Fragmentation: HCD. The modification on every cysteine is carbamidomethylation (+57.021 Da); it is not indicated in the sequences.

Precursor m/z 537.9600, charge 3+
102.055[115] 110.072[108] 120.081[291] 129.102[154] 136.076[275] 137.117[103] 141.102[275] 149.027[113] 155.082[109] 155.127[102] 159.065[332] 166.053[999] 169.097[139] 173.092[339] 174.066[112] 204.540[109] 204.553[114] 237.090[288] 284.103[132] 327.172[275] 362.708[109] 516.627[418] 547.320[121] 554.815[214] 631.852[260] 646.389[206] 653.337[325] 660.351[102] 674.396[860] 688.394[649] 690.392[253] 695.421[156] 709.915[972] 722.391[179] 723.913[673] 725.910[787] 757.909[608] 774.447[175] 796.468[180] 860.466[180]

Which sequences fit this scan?
PADRVNVTVRPGLAM[Oxidation] (confidence 99%)

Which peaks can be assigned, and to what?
{"y1-CH4SO": 102.055, "a2": 141.102, "int. PG": 155.082, "y1": 166.053, "b2": 169.097, "y2-CH4SO": 173.092, "y2": 237.090, "b6(2+)": 327.172, "precursor-CH4SO(3+)": 516.627, "b10(2+)": 554.815, "b12(2+)": 631.852, "b6": 653.337, "y6": 660.351, "b13(2+)": 688.394, "y13-CH4SO(2+)": 690.392, "y7-CH4SO": 695.421, "y13(2+)": 722.391, "b14(2+)": 723.913, "y14-CH4SO(2+)": 725.910, "y14(2+)": 757.909, "y8-CH4SO": 796.468, "y8": 860.466}